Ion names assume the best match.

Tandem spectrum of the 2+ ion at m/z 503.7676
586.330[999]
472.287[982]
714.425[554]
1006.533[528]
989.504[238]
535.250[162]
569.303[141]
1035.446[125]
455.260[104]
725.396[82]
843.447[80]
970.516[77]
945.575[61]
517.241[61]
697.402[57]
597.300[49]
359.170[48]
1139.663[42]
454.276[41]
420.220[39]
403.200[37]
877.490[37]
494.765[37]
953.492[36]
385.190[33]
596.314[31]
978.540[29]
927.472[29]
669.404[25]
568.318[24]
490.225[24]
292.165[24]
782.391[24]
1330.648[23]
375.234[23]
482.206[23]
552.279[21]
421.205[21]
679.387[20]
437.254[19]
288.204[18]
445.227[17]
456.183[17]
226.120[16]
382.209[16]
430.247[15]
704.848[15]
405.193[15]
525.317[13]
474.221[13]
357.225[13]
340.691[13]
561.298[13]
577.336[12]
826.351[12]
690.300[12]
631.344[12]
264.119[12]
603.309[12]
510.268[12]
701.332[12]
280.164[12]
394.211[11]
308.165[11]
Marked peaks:
- y(2)+ +LR, 288.20
- y(3)+ +S, 375.23
- y(4)+ +P, 472.29
- y(5)+ +N, 586.33
- y(6)+ +K, 714.43
- y(7)+ +Y, 877.49
- b(3)+ +(fo)-TYK, 421.21
- b(4)+ +N, 535.25
- y(3)-H2O+, 357.23
- y(4)-H2O+, 454.28
- y(4)-NH3+, 455.26
- y(5)-H2O+, 568.32
- y(5)-NH3+, 569.30
- y(6)-NH3+, 697.40
- y(7)-H2O++, 430.25
- b(3)-H2O+, 403.20
- b(4)-H2O+, 517.24
- prec-H2O++, 494.77
- prec+, 1006.53
- int. YK, 292.17
Top hit: (fo)-TYKNPSLR
Certainty: highly likely
Mods: formylation on the N-terminus
Intensity explained: 73%
Backbone bonds with an ion: 6 of 7
From protein: Adenylyl cyclase-associated protein 2 (Cap2, Q9CYT6)
Species: Mus musculus
Observed mass: 1005.521 Da

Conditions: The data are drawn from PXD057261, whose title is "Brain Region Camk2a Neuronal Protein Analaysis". The sample under study is from Mus musculus. Camk2a+ excitatory neurons in mice were labelled in vivo with a cell-type-specific BONCAT tool (mutant PheRS expressed under Camk2a-Cre), brain regions were dissected, and labelled nascent proteins were enriched and analysed by LC-MS. These runs compare cortex from a BONCAT transgenic mouse with a wild-type background control to identify labelled neuronal proteins. The sample: extract: BONCAT-labelled protein enrichment (DBCO beads). The protein sample was treated with trypsin for digestion. The mass spectrometer was timsTOF Pro.